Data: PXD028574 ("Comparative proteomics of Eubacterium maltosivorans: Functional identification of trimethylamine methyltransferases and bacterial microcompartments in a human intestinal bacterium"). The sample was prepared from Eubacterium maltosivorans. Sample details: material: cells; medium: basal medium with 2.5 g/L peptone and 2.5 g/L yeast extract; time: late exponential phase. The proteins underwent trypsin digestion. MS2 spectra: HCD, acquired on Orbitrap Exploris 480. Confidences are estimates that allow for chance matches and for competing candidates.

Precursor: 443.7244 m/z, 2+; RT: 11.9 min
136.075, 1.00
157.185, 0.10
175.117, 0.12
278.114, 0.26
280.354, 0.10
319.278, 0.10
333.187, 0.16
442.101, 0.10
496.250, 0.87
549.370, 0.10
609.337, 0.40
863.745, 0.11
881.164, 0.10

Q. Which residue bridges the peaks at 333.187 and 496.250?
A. The residue matching the gap of 163.063 is tyrosine (Y), residue mass 163.063.

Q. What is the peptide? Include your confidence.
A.
1. GGYIYTGR (almost certain, 99%)

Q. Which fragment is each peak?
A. 175.117 y1; 333.187 y3; 496.250 y4; 609.337 y5; 278.114 b3; 136.075 imm. Y

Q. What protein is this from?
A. Large ribosomal subunit protein uL18 (rplR, A0A4P9C8C1), residues 100 to 107.

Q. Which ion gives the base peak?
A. The ion at m/z 136.075 is imm. Y, corresponding to the immonium ion of tyrosine.